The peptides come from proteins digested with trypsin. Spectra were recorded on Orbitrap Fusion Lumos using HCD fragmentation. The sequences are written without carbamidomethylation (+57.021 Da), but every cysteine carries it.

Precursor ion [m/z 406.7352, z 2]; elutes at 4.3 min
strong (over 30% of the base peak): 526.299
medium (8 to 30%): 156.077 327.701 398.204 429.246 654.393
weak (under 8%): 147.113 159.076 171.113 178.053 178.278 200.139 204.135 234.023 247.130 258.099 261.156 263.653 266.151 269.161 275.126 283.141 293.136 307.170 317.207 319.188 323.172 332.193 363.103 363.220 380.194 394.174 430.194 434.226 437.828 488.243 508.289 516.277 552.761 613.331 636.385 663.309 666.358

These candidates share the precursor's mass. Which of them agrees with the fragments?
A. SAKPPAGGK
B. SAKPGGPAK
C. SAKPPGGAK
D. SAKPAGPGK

Which one? A, SAKPPAGGK. The b and y ions that match come to 12 for A, 9 for B, 10 for C and 10 for D.

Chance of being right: 0.99
Interpreted peaks:
147.113: y1
204.135: y2
261.156: y3
332.193: y4
429.246: y5
526.299: y6
263.653: y6++
654.393: y7
327.701: y7++
363.220: y8++
159.076: b2
666.358: b8
319.188: y7-NH3++
269.161: b3-H2O
200.139: int(AK)
266.151: int(PPA)
283.141: int(PAGG)
323.172: int(PPAG)
380.194: int(PPAGG)